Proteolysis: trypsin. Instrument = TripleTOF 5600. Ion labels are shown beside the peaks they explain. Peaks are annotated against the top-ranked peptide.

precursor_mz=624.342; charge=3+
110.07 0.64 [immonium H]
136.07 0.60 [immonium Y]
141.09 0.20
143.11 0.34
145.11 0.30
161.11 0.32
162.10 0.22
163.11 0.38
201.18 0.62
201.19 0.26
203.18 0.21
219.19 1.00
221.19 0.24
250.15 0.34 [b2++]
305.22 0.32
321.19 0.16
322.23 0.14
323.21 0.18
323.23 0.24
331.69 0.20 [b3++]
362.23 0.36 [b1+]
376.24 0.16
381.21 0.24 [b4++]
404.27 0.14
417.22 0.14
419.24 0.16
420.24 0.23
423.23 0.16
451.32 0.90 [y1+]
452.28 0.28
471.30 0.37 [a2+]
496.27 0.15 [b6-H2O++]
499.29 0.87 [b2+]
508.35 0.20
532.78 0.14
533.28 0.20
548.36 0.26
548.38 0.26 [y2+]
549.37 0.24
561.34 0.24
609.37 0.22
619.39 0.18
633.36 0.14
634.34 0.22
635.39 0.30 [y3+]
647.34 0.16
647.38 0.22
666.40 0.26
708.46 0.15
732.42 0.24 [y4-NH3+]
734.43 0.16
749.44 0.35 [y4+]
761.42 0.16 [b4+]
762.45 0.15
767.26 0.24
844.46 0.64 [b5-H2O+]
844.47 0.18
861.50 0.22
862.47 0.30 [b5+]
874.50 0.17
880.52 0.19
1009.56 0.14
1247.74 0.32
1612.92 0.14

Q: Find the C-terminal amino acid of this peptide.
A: Lysine (K).

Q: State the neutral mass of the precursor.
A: It is 1870.004 Da, since (m/z − 1.00728) × 3 gives that value.

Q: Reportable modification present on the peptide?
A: Yes, the peptide bears an iTRAQ 8-plex tag on the N-terminus and an iTRAQ 8-plex tag on K11.

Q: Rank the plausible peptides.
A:
#1 [iTRAQ8plex]-GHYVTFINSPK[iTRAQ8plex]: 0.99

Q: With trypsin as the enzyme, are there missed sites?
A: No missed cleavages.

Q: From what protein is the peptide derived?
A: Glycosyltransferase (Ahy_B10g101298, A0A444WZ78), residues 46 to 56.

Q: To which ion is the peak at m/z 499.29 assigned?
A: Ion: b2+. m/z: 499.29. Corresponds to the first 2 residues (GH), charge 1+.